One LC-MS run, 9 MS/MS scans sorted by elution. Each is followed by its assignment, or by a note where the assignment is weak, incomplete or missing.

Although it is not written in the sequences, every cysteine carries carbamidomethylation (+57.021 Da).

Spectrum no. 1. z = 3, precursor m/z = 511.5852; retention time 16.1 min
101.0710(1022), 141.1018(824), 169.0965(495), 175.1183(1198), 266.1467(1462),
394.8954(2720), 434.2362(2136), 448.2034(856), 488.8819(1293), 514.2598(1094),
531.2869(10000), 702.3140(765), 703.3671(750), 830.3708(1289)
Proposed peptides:
1) GGTSREGGQTAPASTR	0.90
Peak assignments:
101.07	immonium Q
141.10	internal AP-CO
169.10	internal AP
175.12	y_1
266.15	y_5++
434.24	y_4
514.26	y_5-NH3
531.29	y_5
702.31	b_8
703.37	y_7
830.37	b_9

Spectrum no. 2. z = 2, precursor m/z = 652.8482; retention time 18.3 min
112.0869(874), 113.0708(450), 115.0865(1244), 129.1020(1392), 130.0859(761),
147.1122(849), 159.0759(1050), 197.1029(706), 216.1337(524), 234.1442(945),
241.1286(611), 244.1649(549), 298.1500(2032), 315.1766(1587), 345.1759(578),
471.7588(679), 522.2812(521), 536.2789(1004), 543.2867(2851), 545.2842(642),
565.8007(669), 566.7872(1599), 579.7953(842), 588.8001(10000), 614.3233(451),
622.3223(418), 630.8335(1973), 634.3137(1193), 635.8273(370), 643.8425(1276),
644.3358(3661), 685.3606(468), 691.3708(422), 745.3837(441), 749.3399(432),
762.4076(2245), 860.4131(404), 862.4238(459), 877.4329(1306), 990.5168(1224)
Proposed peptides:
1) TGRIDAATRESK	0.99
Peak assignments:
112.09	immonium R-NH3
129.10	y_1-H2O
130.09	y_1-NH3
147.11	y_1
159.08	b_2
216.13	y_2-H2O
234.14	y_2
298.15	b_3-NH3
315.18	b_3
345.18	y_3-H2O
471.76	b_9++
536.28	b_10++
543.29	b_5
579.80	b_11++
614.32	b_6
643.84	precursor-H2O++
644.34	precursor-NH3++
685.36	b_7
691.37	y_6
745.38	y_7-NH3
762.41	y_7
860.41	y_8-NH3
877.43	y_8
990.52	y_9

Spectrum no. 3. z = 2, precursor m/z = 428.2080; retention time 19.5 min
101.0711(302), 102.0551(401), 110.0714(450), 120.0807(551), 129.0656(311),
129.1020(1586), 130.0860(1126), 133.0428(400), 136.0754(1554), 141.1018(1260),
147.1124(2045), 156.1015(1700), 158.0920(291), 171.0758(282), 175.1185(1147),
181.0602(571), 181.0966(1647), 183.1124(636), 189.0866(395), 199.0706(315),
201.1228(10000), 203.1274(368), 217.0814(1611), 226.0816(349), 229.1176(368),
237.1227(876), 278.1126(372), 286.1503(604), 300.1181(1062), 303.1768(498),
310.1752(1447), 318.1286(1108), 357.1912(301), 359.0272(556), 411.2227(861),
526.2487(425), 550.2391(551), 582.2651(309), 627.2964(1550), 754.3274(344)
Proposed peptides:
1) DITDTYK	0.90
Peak assignments:
129.10	y_1-H2O
130.09	y_1-NH3
136.08	immonium Y
147.11	y_1
189.09	internal TD-CO
199.07	internal TD-H2O
201.12	a_2
217.08	internal TD
229.12	b_2
300.12	internal TDT-H2O
310.18	y_2
318.13	internal TDT
411.22	y_3
526.25	y_4
627.30	y_5

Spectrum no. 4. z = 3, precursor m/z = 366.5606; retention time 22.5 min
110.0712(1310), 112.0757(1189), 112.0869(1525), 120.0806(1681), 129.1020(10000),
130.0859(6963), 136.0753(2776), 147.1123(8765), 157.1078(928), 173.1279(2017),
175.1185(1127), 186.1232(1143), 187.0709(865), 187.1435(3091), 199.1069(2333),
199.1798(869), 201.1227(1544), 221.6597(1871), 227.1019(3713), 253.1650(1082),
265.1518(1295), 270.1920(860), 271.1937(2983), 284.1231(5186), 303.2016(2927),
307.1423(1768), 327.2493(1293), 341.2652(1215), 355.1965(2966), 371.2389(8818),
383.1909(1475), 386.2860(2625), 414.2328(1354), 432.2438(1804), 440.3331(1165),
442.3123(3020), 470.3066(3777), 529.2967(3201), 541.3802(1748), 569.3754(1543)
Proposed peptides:
1) TLRVVPEGVK	0.99
Peak assignments:
112.09	immonium R-NH3
129.10	y_1-H2O
130.09	y_1-NH3
147.11	y_1
186.12	b_3++
187.07	internal EG
187.14	a_2
199.11	internal PE-CO
227.10	internal PE
265.15	y_5++
270.19	internal LR
284.12	internal PEG
303.20	y_3
371.24	b_3
383.19	internal VPEG
414.23	y_4-H2O
432.24	y_4
442.31	a_4
470.31	b_4
529.30	y_5
541.38	a_5
569.38	b_5

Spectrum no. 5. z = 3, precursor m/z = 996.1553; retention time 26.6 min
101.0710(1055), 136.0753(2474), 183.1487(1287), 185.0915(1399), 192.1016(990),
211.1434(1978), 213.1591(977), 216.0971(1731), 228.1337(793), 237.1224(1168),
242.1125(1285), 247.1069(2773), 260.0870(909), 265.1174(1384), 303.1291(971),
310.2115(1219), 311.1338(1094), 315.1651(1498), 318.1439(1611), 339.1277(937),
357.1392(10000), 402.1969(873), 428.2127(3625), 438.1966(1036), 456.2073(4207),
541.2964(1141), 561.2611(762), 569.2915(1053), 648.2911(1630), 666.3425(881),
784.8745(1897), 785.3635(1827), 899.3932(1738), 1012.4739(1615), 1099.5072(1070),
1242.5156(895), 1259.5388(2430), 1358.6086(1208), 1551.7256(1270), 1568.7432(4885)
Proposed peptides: unknown

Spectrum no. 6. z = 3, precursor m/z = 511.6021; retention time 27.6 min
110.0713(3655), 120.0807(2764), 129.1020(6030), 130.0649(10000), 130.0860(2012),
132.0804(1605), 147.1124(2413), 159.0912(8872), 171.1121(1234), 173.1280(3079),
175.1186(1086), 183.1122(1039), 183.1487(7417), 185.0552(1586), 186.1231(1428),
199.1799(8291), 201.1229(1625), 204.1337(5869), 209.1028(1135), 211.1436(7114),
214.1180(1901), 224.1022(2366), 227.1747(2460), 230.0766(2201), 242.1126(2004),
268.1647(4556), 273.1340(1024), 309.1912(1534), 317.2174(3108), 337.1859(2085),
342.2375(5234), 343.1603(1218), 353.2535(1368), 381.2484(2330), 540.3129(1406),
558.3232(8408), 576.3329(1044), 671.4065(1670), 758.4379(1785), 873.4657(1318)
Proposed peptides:
1) LLDNWDSLGTTLGK	0.90
Peak assignments:
129.10	y_1-H2O
130.09	y_1-NH3
147.11	y_1
159.09	immonium W
186.12	y_2-H2O
199.18	a_2
201.12	y_4-NH3++
204.13	y_2
227.17	b_2
317.22	y_3
343.16	internal LDN
558.32	y_6-H2O
576.33	y_6
671.41	y_7-H2O
758.44	y_8-H2O
873.47	y_9-H2O

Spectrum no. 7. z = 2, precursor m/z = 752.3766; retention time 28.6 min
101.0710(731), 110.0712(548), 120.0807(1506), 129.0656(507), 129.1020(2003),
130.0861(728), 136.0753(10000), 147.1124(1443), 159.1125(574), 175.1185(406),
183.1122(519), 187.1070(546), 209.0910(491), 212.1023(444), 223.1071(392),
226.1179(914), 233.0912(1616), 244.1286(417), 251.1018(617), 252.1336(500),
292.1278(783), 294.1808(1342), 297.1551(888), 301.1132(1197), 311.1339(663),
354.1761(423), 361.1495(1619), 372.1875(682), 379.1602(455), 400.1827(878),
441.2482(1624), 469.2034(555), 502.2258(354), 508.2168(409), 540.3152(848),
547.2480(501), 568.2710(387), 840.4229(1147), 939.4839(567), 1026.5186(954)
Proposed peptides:
1) GAYSVSVGGADVFFK	0.99
Peak assignments:
101.07	a_2
120.08	immonium F
129.07	b_2
129.10	y_1-H2O
130.09	y_1-NH3
136.08	immonium Y
147.11	y_1
159.11	internal SV-CO
187.11	internal SV
223.11	internal YS-CO
226.12	internal SVG-H2O
233.09	internal YS-H2O
244.13	internal SVG
251.10	internal YS
292.13	b_3
294.18	y_2
301.11	internal GGAD
361.15	b_4-H2O
379.16	b_4
441.25	y_3
540.32	y_4
547.25	b_6-H2O
840.42	y_8
939.48	y_9
1026.52	y_10

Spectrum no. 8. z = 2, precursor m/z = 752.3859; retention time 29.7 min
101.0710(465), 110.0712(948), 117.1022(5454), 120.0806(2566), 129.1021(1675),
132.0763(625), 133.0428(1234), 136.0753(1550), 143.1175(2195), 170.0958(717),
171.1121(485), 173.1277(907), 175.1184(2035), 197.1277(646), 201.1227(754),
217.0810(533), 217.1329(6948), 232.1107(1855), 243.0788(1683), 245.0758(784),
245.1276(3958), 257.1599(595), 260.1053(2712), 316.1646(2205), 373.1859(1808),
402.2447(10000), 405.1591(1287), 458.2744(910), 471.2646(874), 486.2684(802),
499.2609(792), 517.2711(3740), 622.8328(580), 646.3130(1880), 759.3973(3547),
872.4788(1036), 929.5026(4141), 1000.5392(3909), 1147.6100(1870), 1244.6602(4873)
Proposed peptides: none found

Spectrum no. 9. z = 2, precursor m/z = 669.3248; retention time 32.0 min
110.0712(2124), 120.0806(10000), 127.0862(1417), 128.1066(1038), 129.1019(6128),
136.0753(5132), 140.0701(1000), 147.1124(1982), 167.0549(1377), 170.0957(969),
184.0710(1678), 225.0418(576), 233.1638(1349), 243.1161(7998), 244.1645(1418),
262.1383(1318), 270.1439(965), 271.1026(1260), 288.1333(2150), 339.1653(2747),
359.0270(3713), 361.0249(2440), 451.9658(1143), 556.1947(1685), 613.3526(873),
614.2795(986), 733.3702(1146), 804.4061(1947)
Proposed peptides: unknown

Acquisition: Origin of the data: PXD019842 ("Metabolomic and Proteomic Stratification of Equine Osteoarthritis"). Sample species: Equus caballus. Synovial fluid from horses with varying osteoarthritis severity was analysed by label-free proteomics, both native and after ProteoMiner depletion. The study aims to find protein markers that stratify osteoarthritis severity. Synovial fluid treated with hyaluronidase and filtered; native or ProteoMiner-depleted; trypsin (plus Lys-C for depleted) digestion; nanoLC Q Exactive, 60, 90 or 120 min gradients. Experimental condition: material: synovial fluid; extract: ProteoMiner depleted. The peptides result from digestion with trypsin. Data acquired on Q Exactive.